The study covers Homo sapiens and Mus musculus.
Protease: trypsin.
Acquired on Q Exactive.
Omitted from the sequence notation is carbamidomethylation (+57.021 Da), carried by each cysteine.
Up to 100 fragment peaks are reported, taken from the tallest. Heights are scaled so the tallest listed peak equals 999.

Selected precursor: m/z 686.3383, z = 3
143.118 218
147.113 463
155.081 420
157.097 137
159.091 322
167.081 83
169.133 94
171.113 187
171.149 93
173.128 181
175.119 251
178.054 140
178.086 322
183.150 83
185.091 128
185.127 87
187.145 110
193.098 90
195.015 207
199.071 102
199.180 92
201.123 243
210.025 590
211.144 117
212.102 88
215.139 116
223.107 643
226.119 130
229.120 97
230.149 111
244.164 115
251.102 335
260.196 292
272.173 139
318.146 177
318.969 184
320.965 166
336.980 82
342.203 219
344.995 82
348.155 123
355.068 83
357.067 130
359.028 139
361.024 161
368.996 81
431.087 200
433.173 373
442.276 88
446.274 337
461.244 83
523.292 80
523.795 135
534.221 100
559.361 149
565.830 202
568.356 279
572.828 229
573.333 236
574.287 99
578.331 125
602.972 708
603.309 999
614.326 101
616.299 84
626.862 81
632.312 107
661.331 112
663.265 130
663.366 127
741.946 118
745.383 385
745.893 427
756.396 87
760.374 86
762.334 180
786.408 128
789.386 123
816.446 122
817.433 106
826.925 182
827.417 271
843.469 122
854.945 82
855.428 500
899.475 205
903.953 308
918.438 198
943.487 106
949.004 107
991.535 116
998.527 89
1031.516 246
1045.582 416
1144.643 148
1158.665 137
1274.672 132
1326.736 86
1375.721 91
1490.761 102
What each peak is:
147.113 y1
260.196 y2
446.274 y3
559.361 y4
1045.582 y8
523.292 y8²⁺
1144.643 y9
572.828 y9²⁺
745.383 y12²⁺
826.925 y13²⁺
855.428 y14²⁺
903.953 y15²⁺
602.972 y15³⁺
251.102 b2
348.155 b3
223.107 a2
318.146 int. PGY
433.173 int. PGYN(deam)
534.221 int. PGYN(deam)T
663.265 int. PGYN(deam)TE
159.091 immonium W
573.333 y9²⁺ 13C
603.309 y15³⁺ 13C
Interpretation: YSPGYN(deam)TEVGDKWIWLK
How sure: about even
Precursor neutral mass: 2055.993 Da